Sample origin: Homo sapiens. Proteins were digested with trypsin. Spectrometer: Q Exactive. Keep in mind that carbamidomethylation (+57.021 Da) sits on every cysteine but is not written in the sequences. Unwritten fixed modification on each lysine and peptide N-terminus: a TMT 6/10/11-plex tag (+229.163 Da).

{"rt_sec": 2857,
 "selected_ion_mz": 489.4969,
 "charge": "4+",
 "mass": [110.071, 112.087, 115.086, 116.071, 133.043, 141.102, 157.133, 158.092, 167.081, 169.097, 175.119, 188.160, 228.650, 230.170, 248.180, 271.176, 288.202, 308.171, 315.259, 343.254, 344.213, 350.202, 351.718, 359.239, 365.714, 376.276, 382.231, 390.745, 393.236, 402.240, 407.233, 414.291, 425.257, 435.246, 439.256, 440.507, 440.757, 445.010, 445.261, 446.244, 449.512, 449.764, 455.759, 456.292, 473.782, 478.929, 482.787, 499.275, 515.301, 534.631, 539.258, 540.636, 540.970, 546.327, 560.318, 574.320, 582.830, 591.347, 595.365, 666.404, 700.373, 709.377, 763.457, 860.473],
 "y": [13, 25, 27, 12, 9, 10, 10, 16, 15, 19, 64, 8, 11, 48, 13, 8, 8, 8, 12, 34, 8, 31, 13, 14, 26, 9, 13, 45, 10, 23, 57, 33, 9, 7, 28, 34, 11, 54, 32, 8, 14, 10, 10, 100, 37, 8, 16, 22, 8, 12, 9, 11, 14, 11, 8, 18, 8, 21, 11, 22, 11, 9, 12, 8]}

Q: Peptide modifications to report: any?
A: Yes, namely phosphorylation on T5 and phosphorylation on S7.

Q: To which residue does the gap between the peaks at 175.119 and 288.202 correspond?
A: The observed gap, 113.083, agrees with the residue mass of leucine or isoleucine (L/I), 113.084.

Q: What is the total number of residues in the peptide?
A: 14 amino acid residues.

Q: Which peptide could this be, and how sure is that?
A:
* LACRT[+79.9663]PS[+79.9663]PARPALR 99%

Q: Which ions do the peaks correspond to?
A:
ion	m/z
y1 +R	175.12
y2 +L	288.20
y3 +A	359.24
y4 +P	456.29
y4 2+	228.65
y7 2+ +PAR	390.75
b1 +L	343.25
b2 +A	414.29
b3 +C	574.32
b4 2+ +R	365.71
y1-NH3	158.09
y2-NH3	271.18
y5-NH3	595.37
y6-NH3	666.40
y7-NH3	763.46
y7-NH3 2+	382.23
y8-H3PO4 2+	425.26
y9-H3PO4 2+	473.78
b5-H3PO4 2+	407.23
b6-H3PO4 2+	455.76
b7-H3PO4 2+	539.26
a1	315.26
a3	546.33
internal PA-CO	141.10
internal PA	169.10
R-NH3 immonium	112.09
C(cam) immonium	133.04
whole tag	230.17

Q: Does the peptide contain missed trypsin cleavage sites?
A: 1 missed, following R4.